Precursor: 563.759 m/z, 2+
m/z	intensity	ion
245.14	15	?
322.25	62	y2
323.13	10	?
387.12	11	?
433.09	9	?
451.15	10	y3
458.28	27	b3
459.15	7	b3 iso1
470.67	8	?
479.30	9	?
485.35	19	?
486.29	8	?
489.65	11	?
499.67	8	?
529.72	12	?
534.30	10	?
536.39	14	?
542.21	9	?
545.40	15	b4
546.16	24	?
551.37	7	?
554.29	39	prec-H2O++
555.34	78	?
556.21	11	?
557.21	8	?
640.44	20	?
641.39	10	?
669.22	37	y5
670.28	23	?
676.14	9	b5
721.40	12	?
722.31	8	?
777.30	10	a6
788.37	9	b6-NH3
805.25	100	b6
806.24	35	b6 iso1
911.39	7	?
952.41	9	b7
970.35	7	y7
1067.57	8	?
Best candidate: RWDSMEFR
Assignment confidence: 99%
Formula: C49H71N15O14S
Backbone bonds with an ion: 6 of 7
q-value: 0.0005
Source protein: Uncharacterized protein (KP509_12G033100, A0A8T2TJY3)
Species: Ceratopteris richardii
Measured neutral mass: 1125.503 Da

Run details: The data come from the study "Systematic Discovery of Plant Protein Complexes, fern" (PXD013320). Source organism: Ceratopteris richardii. The sample: run type: fraction series; material: frond extract; extract: native extract, size exclusion chromatography. Peptides were produced with trypsin as the protease. Instrument = Orbitrap Fusion. Fragments were measured at unit resolution, so match them within 0.5 m/z.